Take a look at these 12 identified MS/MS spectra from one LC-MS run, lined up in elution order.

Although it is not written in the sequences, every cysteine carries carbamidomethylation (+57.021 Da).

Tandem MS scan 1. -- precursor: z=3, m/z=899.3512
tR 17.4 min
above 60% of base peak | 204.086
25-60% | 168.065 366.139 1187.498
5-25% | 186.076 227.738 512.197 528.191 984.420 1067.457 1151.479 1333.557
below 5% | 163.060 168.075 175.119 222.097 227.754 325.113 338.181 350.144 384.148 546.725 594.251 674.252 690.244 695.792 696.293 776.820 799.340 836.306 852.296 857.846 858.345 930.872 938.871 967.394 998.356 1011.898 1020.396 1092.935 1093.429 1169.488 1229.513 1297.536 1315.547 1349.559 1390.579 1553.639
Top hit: NASNMEYR plus an N-glycan near 1712 Da; its composition is open (90%)
Assigned peaks:
ion	m/z
HexNAc-2H2O	168.065
b2-H2O	168.075
y1	175.119
HexNAc-H2O	186.076
HexNAc	204.086
y2	338.181
HexHexNAc	366.139
HexHexNAcFuc	512.197
Hex2HexNAc	528.191
Y1++	594.251
Y2++	695.792
Y3++	776.820
y6	799.340
Y4++	857.846
Y4++ 13C	858.345
Y5++	938.871
Y0	984.420
Y1	1187.498
Y1+Fuc	1333.557
Y2	1390.579

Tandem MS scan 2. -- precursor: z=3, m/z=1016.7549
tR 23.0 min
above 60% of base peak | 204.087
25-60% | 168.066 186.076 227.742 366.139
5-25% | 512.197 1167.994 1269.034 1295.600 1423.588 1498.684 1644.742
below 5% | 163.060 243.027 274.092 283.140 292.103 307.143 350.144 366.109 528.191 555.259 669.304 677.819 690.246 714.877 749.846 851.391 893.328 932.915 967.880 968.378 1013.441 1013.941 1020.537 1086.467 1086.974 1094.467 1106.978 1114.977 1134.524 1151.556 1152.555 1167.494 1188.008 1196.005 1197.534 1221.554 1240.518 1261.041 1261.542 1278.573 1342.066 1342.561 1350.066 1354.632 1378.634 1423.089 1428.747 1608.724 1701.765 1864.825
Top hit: GSPGQTVNFTCK plus an N-glycan near 1753 Da; its composition is open (90%)
Assigned peaks:
ion	m/z
HexNAc-2H2O	168.066
HexNAc-H2O	186.076
HexNAc	204.087
internal PGQ	283.140
y2	307.143
HexHexNAc	366.139
HexHexNAcFuc	512.197
Hex2HexNAc	528.191
y4	555.259
y5	669.304
Y1++	749.846
y7-H2O	851.391
Y4++	1013.441
Y4++ 13C	1013.941
Y5++	1094.467
y10-NH3	1134.524
y10	1151.556
y10 13C	1152.555
y11-NH3	1221.554
Y0	1295.600
Y1	1498.684
Y1+Fuc	1644.742
Y2	1701.765

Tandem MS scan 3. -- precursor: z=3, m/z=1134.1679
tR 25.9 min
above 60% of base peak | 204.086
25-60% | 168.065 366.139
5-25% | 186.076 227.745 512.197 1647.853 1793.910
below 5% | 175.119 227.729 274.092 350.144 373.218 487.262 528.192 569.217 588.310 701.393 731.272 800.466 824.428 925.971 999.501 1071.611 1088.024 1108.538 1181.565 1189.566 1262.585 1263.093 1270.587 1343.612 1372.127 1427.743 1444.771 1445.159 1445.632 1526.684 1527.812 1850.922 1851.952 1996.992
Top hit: ANSTGTLVITNPTR carrying about 1956 Da of N-glycan of unsettled composition (90%)
Assigned peaks:
ion	m/z
HexNAc-2H2O	168.065
y1	175.119
HexNAc-H2O	186.076
HexNAc	204.086
HexHexNAc	366.139
y3	373.218
y4	487.262
HexHexNAcFuc	512.197
Hex2HexNAc	528.192
y5	588.310
y6	701.393
y7	800.466
Y1++	824.428
Y2++	925.971
y10	1071.611
Y4++	1088.024
Y0	1444.771
Y1	1647.853
Y1+Fuc	1793.910
Y2	1850.922
Y2+Fuc	1996.992

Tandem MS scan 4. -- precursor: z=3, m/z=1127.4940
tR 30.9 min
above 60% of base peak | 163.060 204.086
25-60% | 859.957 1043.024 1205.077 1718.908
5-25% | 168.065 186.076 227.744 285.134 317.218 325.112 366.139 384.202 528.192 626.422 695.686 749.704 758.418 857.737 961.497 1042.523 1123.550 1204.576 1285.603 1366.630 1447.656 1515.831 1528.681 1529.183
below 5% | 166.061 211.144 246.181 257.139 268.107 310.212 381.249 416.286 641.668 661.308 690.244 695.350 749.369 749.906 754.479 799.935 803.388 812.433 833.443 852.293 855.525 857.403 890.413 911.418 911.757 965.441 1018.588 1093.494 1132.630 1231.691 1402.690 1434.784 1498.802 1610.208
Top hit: FHVN(HexNAc2Hex9)YTQPLVAVK (90%)
Mods: an N-glycan of composition HexNAc2Hex9 on N4; Molecular formula: C142H226N20O73; Precursor mass error: +0.4 ppm; Bond coverage: 9 of 12; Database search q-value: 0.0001
Assigned peaks:
ion	m/z
HexNAc-2H2O	168.065
HexNAc-H2O	186.076
HexNAc	204.086
internal PL	211.144
y2	246.181
a2	257.139
b2	285.134
internal PLV	310.212
y3	317.218
HexHexNAc	366.139
internal PLVA	381.249
b3	384.202
y4	416.286
Hex2HexNAc	528.192
y6	626.422
b5	661.308
Y3+++	695.350
Y3+++ 13C	695.686
Y4+++	749.369
Y4+++ 13C	749.704
y7	754.479
Y0++	758.418
Y5+++	803.388
y8	855.525
Y1++	859.957
b7	890.413
Y2++	961.497
y9	1018.588
Y3++	1042.523
Y3++ 13C	1043.024
Y4++	1123.550
y10	1132.630
Y5++	1204.576
Y5++ 13C	1205.077
y11	1231.691
Y0	1515.831
Y1	1718.908

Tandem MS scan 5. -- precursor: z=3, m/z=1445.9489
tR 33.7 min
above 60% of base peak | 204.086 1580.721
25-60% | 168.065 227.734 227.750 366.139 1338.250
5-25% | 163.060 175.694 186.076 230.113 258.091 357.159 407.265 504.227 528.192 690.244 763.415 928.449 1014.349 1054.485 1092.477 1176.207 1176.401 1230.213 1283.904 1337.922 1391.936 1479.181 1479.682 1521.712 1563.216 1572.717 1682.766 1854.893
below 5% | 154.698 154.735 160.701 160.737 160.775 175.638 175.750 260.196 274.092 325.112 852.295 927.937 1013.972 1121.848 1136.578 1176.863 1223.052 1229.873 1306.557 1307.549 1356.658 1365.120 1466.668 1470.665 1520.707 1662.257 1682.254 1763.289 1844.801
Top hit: TQLGNCSGIGDPTHYGYSTGQPCVFIK carrying about 1378 Da of N-glycan of unsettled composition (90%)
Assigned peaks:
ion	m/z
HexNAc-2H2O	168.065
HexNAc-H2O	186.076
HexNAc	204.086
b2	230.113
internal PC	258.091
y2	260.196
internal PCV	357.159
HexHexNAc	366.139
y3	407.265
internal PCVF	504.227
Hex2HexNAc	528.192
y6	763.415
y16++	927.937
y18++	1013.972
Y2+++	1121.848
y10	1136.578
Y4+++	1229.873
Y4+++ 13C	1230.213
Y5+++	1283.904
y12	1356.658
Y0++	1479.181
Y0++ 13C	1479.682
Y1++	1580.721
Y2++	1682.254
Y2++ 13C	1682.766
Y3++	1763.289
y16	1854.893

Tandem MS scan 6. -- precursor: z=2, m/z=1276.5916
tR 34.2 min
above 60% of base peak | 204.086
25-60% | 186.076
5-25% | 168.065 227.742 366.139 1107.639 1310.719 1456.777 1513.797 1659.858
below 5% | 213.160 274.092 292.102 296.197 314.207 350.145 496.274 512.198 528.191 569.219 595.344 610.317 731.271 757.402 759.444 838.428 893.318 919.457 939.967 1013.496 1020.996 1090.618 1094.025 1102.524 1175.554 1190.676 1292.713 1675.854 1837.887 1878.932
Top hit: VLTLANFTTK with an N-glycan of about 1445 Da, composition not settled (90%)
Assigned peaks:
ion	m/z
HexNAc-2H2O	168.065
HexNAc-H2O	186.076
HexNAc	204.086
b2	213.160
b3-H2O	296.197
b3	314.207
HexHexNAc	366.139
y4	496.274
HexHexNAcFuc	512.198
Hex2HexNAc	528.191
b6-NH3	595.344
y5	610.317
Y2++	757.402
b7	759.444
Y3++	838.428
Y4++	919.457
Y0	1107.639
Y1	1310.719
Y1+Fuc	1456.777
Y2	1513.797
Y2+Fuc	1659.858
Y3	1675.854
Y4	1837.887

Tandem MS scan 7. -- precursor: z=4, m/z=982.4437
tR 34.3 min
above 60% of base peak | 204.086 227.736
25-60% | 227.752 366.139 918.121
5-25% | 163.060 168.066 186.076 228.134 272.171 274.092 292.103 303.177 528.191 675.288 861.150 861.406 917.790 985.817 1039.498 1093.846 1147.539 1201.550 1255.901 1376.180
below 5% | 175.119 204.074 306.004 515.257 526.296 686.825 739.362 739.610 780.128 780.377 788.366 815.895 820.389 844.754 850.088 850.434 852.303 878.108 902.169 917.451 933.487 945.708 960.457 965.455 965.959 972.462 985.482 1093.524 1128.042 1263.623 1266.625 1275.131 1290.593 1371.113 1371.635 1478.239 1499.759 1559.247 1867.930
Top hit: VQLESQVHGVHFNITAICPDGAR plus an N-glycan near 1378 Da; its composition is open (90%)
Assigned peaks:
ion	m/z
HexNAc-2H2O	168.066
y1	175.119
HexNAc-H2O	186.076
HexNAc	204.086
b2	228.134
y3	303.177
HexHexNAc	366.139
y5	515.257
Hex2HexNAc	528.191
y6	675.288
Y2++++	739.362
Y2++++ 13C	739.610
y7	788.366
Y4++++	820.389
Y0+++	850.088
Y1+++	917.790
Y1+++ 13C	918.121
y9	960.457
Y2+++	985.482
Y2+++ 13C	985.817
Y3+++	1039.498
Y4+++	1093.524
Y5+++	1147.539
Y1++	1376.180

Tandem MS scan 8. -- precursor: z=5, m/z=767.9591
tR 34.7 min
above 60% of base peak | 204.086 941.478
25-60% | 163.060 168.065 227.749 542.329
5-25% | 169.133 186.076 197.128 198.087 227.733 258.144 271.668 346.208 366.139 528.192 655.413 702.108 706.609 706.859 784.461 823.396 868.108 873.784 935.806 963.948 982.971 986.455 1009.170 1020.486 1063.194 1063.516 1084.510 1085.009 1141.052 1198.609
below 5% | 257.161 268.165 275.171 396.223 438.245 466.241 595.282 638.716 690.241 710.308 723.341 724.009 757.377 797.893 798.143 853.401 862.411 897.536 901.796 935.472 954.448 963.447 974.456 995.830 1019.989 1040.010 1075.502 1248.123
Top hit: GSALHEDIYVLHDN(HexNAc2Hex5)GTLEIPVAQK (90%)
Mods: an N-glycan of composition HexNAc2Hex5 on N14; Molecular formula: C162H259N33O73; Precursor mass error: +0.6 ppm; Bond coverage: 12 of 23; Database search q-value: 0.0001
Assigned peaks:
ion	m/z
HexNAc-2H2O	168.065
internal PV-CO	169.133
HexNAc-H2O	186.076
internal PV	197.128
b3-H2O	198.087
HexNAc	204.086
y2-H2O	257.161
y2-NH3	258.144
internal PVA	268.165
y5++	271.668
y2	275.171
y3	346.208
HexHexNAc	366.139
internal PVAQ	396.223
a5	438.245
b5	466.241
Hex2HexNAc	528.192
y5	542.329
b6	595.282
y6	655.413
b7	710.308
y7	784.461
b8	823.396
b16-NH3++	853.401
Y0+++	873.784
y8	897.536
Y1+++	941.478
b18-NH3++	974.456
b18++	982.971
b9	986.455
Y2+++	1009.170
Y3+++	1063.194
b11	1198.609

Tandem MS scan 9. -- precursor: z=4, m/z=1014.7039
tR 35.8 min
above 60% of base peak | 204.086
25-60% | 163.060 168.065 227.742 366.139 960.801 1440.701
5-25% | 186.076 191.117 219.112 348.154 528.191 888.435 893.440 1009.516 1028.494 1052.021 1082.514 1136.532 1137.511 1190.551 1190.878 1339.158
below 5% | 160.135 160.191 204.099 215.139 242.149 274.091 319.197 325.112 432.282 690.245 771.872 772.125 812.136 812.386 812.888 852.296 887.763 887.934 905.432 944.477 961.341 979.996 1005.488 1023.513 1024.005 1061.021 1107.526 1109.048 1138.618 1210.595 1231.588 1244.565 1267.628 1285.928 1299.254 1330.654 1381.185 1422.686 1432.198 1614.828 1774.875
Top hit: FAEIN(HexNAc2Hex6)GSALCSYNIKPSEYTLTAK (90%)
Mods: an N-glycan of composition HexNAc2Hex6 on N5; Molecular formula: C171H271N31O79S; Precursor mass error: +0.1 ppm; Bond coverage: 12 of 23; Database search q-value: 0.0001
Assigned peaks:
ion	m/z
HexNAc-2H2O	168.065
HexNAc-H2O	186.076
a2	191.117
HexNAc	204.086
internal TL	215.139
b2	219.112
y3	319.197
b3	348.154
HexHexNAc	366.139
y4	432.282
Hex2HexNAc	528.191
Y3++++	812.136
Y3++++ 13C	812.386
y15++	887.934
y16++	944.477
Y1+++	960.801
y17++	979.996
y9	1009.516
y18++	1023.513
Y2+++	1028.494
y19++	1052.021
Y3+++	1082.514
y20++	1109.048
Y4+++	1136.532
Y5+++	1190.551
Y5+++ 13C	1190.878
Y0++	1339.158
Y1++	1440.701
y14	1614.828
y15	1774.875

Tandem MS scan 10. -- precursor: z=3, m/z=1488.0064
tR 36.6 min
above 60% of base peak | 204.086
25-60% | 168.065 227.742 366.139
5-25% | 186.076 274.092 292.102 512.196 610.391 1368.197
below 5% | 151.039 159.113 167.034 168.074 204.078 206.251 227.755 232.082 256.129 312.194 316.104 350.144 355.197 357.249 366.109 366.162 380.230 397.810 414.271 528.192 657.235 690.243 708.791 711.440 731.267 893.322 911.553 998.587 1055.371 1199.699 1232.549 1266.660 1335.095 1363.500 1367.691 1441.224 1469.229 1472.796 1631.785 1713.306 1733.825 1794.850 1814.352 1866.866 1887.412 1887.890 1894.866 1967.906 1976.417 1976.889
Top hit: SVSVAAGDSATLNCTVSSLTPVGPIK carrying about 1931 Da of N-glycan of unsettled composition (90%)
Assigned peaks:
ion	m/z
a2	159.113
HexNAc-2H2O	168.065
HexNAc-H2O	186.076
HexNAc	204.086
b3-H2O	256.129
internal LTP	312.194
b4-H2O	355.197
y3	357.249
HexHexNAc	366.139
y4	414.271
HexHexNAcFuc	512.196
Hex2HexNAc	528.192
y6	610.391
y7	711.440
y9	911.553
y10	998.587
Y1++	1367.691
Y1++ 13C	1368.197
Y2++	1469.229

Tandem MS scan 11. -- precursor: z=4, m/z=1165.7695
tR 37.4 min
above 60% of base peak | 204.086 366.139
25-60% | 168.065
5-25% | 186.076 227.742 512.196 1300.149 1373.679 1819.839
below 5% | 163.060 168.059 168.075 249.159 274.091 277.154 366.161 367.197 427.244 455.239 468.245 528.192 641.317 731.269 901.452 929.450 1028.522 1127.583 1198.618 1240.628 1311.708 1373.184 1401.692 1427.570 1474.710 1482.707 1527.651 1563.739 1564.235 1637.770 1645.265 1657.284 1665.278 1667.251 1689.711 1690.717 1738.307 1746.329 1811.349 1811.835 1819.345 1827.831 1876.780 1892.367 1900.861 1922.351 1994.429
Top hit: YIITWDHVVALSNESTVTGYK with an N-glycan of about 2264 Da, composition not settled (90%)
Assigned peaks:
ion	m/z
HexNAc-2H2O	168.065
HexNAc-H2O	186.076
HexNAc	204.086
a2	249.159
b2	277.154
HexHexNAc	366.139
y3	367.197
y4	468.245
HexHexNAcFuc	512.196
Hex2HexNAc	528.192
a7	901.452
b7	929.450
b8	1028.522
b9	1127.583
b10	1198.618
Y1++	1300.149
b11	1311.708
Y1+Fuc++	1373.184
Y1+Fuc++ 13C	1373.679
Y2++	1401.692
Y2+Fuc++	1474.710
Y3++	1482.707
Y4++	1563.739
Y4++ 13C	1564.235

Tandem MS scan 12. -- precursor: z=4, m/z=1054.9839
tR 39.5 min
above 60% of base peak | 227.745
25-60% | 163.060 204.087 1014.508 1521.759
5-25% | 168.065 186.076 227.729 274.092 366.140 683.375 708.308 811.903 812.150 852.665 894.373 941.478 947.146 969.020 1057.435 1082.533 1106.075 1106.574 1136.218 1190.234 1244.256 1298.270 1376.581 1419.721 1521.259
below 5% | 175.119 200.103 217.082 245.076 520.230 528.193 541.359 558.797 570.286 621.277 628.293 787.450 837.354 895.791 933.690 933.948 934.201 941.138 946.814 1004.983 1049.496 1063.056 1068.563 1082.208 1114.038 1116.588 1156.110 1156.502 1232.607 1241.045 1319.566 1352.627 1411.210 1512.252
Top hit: DEIGN(HexNAc2Hex6)VSTSHLLILDDSVEMEIRPR (90%)
Mods: an N-glycan of composition HexNAc2Hex6 on N5; Molecular formula: C172H286N36O83S; Precursor mass error: +1.9 ppm; Bond coverage: 5 of 24; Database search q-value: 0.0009
Assigned peaks:
ion	m/z
HexNAc-2H2O	168.065
y1	175.119
HexNAc-H2O	186.076
HexNAc	204.087
a2	217.082
b2	245.076
HexHexNAc	366.140
Hex2HexNAc	528.193
y4	541.359
y9++	558.797
b6	628.293
Y2++++	811.903
Y2++++ 13C	812.150
Y0+++	946.814
Y0+++ 13C	947.146
Y1+++	1014.508
Y2+++	1082.208
y19++	1106.075
y19++ 13C	1106.574
y9	1116.588
Y3+++	1136.218
Y4+++	1190.234
Y5+++	1244.256
Y0++	1419.721
Y1++	1521.259
Y1++ 13C	1521.759

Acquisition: Proteins were proteolysed with trypsin. How were the ions fragmented? By HCD.